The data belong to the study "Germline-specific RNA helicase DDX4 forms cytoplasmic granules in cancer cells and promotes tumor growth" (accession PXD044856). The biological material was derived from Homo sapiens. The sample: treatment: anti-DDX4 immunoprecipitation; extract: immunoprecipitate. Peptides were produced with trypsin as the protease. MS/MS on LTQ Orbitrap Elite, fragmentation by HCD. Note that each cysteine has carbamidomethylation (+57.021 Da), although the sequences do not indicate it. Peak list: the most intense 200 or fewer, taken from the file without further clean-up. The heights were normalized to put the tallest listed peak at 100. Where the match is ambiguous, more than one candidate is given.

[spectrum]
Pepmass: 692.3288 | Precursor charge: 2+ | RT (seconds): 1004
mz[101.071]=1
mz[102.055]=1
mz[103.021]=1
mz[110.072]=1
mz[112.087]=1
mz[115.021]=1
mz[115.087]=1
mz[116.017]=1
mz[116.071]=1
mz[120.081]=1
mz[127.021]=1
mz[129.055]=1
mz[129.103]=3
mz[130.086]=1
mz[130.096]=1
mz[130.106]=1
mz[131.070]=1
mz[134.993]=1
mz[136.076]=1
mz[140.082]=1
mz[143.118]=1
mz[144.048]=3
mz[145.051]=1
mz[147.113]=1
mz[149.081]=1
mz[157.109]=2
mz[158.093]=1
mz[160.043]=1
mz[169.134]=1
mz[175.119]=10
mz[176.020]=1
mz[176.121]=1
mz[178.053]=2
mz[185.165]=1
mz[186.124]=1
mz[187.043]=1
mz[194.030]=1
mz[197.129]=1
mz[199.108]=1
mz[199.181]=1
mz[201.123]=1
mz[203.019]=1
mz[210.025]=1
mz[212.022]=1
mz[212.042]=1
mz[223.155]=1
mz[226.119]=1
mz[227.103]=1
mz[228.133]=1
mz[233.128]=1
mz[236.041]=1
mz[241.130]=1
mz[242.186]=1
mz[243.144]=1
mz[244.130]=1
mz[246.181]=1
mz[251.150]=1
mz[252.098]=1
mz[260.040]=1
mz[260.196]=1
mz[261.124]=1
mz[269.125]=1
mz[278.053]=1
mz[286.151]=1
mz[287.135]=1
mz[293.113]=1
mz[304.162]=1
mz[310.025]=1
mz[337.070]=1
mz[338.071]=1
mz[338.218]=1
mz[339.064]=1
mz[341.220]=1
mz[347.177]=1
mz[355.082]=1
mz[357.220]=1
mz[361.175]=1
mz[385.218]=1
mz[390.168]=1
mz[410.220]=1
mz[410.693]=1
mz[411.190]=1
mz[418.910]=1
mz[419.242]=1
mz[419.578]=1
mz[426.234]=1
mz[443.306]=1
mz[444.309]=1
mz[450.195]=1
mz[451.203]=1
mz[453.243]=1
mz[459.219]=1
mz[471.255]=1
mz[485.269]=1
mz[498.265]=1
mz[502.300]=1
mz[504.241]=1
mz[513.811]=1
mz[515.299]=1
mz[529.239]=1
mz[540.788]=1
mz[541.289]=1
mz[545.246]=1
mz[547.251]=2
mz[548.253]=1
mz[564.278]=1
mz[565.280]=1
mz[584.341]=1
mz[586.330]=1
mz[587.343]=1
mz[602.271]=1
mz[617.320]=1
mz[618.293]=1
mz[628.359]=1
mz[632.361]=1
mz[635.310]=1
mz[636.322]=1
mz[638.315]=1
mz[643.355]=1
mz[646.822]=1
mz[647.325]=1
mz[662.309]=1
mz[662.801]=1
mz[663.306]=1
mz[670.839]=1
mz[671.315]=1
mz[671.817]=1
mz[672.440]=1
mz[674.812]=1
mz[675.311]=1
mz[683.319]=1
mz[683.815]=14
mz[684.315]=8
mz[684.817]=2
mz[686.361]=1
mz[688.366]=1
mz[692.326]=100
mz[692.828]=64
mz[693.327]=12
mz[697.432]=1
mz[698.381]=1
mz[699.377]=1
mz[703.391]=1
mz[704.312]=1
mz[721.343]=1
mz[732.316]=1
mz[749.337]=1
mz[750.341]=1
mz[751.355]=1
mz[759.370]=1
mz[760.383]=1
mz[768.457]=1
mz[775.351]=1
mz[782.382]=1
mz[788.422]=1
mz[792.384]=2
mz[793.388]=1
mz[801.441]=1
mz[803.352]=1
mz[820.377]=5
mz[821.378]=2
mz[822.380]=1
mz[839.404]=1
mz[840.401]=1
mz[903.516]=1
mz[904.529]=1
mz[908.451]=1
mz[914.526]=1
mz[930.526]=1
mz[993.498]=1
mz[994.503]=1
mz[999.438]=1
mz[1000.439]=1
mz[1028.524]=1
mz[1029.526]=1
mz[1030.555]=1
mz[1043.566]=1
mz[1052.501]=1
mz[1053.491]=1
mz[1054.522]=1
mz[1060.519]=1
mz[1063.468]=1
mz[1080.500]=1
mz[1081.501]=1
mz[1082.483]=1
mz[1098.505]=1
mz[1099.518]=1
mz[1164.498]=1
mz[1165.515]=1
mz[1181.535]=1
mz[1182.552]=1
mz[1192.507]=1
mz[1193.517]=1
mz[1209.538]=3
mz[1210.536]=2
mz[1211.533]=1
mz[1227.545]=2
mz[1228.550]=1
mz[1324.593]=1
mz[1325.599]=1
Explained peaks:
y1: 175.119
y2: 304.162
y4: 564.278
y5: 635.310
y6: 782.382
y7: 839.404
y8: 999.438
y9: 1098.505
y10: 1227.545
b2: 286.151
b3: 385.218
b4: 545.246
b5: 602.271
b6: 749.337
b7: 820.377
b7(2+): 410.693
b8(2+): 459.219
b9: 1080.500
b10: 1209.538
y1-H2O: 157.109
y1-NH3: 158.093
y2-NH3: 287.135
y3-NH3: 450.195
y4-NH3: 547.251
y5-NH3: 618.293
b2-NH3: 269.125
b6-NH3: 732.316
b7-NH3: 803.352
b9-NH3: 1063.468
b10-NH3: 1192.507
a6: 721.343
a7: 792.384
a9: 1052.501
a10: 1181.535
precursor-H2O(2+): 683.319
precursor-NH3(2+): 683.815
precursor(2+): 692.326
internal PY-CO: 233.128
internal PY: 261.124
internal YE: 293.113
internal PYE: 390.168
immonium E: 102.055
immonium R-NH3: 112.087
immonium F: 120.081
immonium Y: 136.076
y1 M+1: 176.121
b7(2+) M+1: 411.190
y4-NH3 M+1: 548.253
y4 M+1: 565.280
precursor-NH3(2+) M+1: 684.315
precursor-NH3(2+) M+2: 684.817
precursor(2+) M+1: 692.828
precursor(2+) M+2: 693.327
b6 M+1: 750.341
a7 M+1: 793.388
b7 M+1: 821.378
b7 M+2: 822.380
y7 M+1: 840.401
y8 M+1: 1000.439
b9 M+1: 1081.501
b10-NH3 M+1: 1193.517
b10 M+1: 1210.536
b10 M+2: 1211.533
y10 M+1: 1228.550
Putative peptide: REVCGFAPYER, 0.99
Modifications: only the fixed ones; Intensity explained: 83%; Organism: Homo sapiens; Neutral mass: 1382.643 Da; Specificity: one end was not made by the enzyme